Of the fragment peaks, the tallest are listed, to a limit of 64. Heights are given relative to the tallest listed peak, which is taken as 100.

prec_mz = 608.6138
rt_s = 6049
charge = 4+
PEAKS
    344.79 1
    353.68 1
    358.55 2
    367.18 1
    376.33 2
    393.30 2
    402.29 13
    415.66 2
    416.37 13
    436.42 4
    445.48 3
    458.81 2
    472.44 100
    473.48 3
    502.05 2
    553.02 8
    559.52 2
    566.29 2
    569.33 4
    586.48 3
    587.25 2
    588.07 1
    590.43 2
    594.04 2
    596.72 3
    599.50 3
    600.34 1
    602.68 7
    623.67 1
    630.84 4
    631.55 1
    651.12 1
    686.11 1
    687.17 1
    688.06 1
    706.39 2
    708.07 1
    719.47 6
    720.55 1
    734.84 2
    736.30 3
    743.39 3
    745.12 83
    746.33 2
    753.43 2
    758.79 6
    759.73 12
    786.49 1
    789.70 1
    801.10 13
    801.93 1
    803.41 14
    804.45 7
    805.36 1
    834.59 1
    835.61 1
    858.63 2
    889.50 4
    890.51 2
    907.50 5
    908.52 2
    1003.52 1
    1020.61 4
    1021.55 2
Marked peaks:
- 376.33: y(1)
- 586.48: y(6)(2+)
- 801.10: y(9)(2+)
- 416.37: b(3)(2+)
- 630.84: b(6)(2+)
- 745.12: b(8)(2+)
- 559.52: a(1)
- 803.41: a(3)
- 472.44: y(8)(3+) or y(4)(2+)
Assignment: [+229.1629]-K[+229.1629]EDWNEIDPIK[+229.1629]K[+229.1629] (very high)
Formula: C100[13C]16H187N21[15N]4O30
Calculated monoisotopic mass: 2430.4294 Da
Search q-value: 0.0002
Organism: Homo sapiens
Order not shown by the fragments: K1-D3, W4-E6, I7-D8, P9-K11

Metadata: Organism: Homo sapiens. Proteins were digested with trypsin. The instrument in this experiment was Orbitrap Fusion Lumos; ions were fragmented by CID. Fragment m/z values are accurate only to about 0.5.